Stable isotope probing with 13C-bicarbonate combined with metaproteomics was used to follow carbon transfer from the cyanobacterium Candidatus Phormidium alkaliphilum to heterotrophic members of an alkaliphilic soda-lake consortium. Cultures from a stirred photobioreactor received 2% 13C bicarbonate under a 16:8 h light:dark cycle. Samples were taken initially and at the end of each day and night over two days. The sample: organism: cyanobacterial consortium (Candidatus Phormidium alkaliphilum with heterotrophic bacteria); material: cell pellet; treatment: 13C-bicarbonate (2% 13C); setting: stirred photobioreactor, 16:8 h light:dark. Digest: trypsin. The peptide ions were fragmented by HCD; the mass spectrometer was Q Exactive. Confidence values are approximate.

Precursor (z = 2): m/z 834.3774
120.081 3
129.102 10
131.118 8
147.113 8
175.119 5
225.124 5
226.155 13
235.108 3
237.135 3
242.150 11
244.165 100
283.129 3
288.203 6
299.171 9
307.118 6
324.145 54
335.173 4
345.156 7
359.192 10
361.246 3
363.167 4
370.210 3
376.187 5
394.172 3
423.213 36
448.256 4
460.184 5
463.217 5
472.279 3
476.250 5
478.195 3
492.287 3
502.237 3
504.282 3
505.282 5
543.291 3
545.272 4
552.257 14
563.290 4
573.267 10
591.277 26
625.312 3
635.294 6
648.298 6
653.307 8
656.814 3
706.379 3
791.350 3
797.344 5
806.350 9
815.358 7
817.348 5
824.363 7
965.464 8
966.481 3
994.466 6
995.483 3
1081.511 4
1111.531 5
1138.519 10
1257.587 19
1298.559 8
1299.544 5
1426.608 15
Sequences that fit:
1) LQGAC(+57.02)GSC(+57.02)PSSAMTLK (0.90)
Mods: carbamidomethylation on C5 and carbamidomethylation on C8; Mass error: -4.5 ppm; Explained intensity: 17%; Backbone bonds with an ion: 9 of 15; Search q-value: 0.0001; Residues whose order the peaks leave open: L1-Q2, C8-A12, T14-L15
Interpreted peaks:
| m/z | ion |
|---|---|
| 129.102 | y1-18 |
| 147.113 | y1 |
| 225.124 | b2-17 |
| 242.150 | b2 |
| 299.171 | b3 |
| 361.246 | y3 |
| 370.210 | b4 |
| 492.287 | y4 |
| 994.466 | y9 |
| 1081.511 | y10 |
| 1138.519 | y11 |
| 1298.559 | y12 |
| 1426.608 | y14 |